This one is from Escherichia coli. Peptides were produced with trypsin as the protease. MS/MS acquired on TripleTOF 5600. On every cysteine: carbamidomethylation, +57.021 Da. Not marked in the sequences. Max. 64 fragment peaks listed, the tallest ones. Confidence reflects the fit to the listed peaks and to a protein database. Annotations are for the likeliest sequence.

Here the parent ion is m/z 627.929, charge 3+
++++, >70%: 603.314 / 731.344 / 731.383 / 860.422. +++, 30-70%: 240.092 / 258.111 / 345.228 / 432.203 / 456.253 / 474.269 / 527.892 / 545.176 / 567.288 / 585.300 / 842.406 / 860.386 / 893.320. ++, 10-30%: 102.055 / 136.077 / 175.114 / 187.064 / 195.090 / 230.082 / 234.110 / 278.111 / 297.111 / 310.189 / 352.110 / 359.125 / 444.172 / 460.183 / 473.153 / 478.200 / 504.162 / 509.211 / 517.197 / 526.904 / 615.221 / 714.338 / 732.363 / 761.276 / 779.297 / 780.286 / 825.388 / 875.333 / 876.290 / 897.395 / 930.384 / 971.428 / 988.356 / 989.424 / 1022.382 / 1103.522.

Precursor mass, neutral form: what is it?
Subtract 1.00728 from the m/z and multiply the result by 3: 1880.765 Da.

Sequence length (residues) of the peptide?
Its length is 16 residues.

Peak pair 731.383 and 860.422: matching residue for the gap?
A gap of 129.039 fits glutamate (E), residue mass 129.043.

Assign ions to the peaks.
y3	345.23
y4	474.27
y5	603.31
y6	731.38
y7	860.42
y9	1103.52
b2	258.11
b4	478.20
b7	779.30
b8	893.32
b9	1022.38
y4-H2O	456.25
y5-H2O	585.30
y6-NH3	714.34
y7-H2O	842.41
b4-H2O	460.18
b7-H2O	761.28
b8-H2O	875.33
a1	102.06
int(EDN)	359.13
Y immonium	136.08

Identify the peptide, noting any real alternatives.
EQGYGEDNEEQEEGLR, secure

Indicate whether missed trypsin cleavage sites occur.
Zero.

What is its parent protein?
HTH-type transcriptional regulator KdgR (kdgR, P76268), residues 192 to 207.